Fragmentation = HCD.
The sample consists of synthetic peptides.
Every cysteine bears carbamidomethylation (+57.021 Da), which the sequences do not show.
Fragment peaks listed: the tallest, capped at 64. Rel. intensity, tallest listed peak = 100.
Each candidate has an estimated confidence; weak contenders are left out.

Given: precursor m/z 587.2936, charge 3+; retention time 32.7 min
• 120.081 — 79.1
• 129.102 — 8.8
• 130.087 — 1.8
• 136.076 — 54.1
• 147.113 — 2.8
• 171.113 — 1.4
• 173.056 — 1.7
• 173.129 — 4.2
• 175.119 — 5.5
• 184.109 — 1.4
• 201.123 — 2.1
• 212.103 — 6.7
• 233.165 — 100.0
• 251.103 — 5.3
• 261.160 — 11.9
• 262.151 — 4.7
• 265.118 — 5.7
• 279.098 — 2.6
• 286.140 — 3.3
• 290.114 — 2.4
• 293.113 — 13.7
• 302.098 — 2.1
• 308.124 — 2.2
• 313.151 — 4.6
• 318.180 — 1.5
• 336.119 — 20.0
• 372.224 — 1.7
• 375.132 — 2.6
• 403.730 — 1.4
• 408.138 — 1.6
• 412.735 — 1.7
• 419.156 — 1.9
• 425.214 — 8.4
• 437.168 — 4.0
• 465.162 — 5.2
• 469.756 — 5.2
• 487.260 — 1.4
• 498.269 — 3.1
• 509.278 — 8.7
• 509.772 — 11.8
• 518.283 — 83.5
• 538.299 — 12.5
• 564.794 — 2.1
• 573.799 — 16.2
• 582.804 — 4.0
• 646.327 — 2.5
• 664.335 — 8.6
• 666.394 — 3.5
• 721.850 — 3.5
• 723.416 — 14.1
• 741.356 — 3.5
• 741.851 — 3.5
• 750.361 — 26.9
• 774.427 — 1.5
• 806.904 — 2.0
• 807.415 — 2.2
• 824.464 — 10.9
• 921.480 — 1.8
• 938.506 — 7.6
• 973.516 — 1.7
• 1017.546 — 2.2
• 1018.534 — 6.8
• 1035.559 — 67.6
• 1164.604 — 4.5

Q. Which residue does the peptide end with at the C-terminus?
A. Arginine [R].

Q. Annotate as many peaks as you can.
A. 120.081 imm. F; 136.076 imm. Y; 171.113 int(IG); 173.056 int(GD); 175.119 y1+; 184.109 int(PN-CO); 212.103 int(PN); 233.165 a2+; 251.103 int(YS); 261.160 b2+; 262.151 y2+; 265.118 int(YE-CO); 279.098 int(DY); 286.140 int(IGD); 293.113 int(YE); 313.151 int(PNT); 318.180 b3+; 336.119 int(GDY); 403.730 y7-H2O++; 408.138 int(DYE); 412.735 y7++; 425.214 y3+; 465.162 int(GDYE); 469.756 y8++; 498.269 int(PNTGK); 509.278 y9-H2O++; 509.772 y9-NH3++; 518.283 y9++; 538.299 y4+; 573.799 y10-H2O++; 582.804 y10++; 664.335 y11++; 666.394 y5+; 721.850 y12++; 723.416 y6+; 741.356 b13-NH3++; 741.851 y13-NH3++; 750.361 y13++; 806.904 y14++; 824.464 y7+; 921.480 y8-NH3+; 938.506 y8+; 1017.546 y9-H2O+; 1018.534 y9-NH3+; 1035.559 y9+; 1164.604 y10+

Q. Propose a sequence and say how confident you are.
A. FIGDYEPNTGKLYSR
P(correct): 0.99

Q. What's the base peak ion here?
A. m/z 233.165 corresponds to a2+, i.e. the first 2 residues (FI), charge 1+, minus CO.

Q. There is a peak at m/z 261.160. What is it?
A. The annotation at m/z 261.160 is b2+, which stands for the first 2 residues (FI), charge 1+.

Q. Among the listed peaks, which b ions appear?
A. b2 and b3.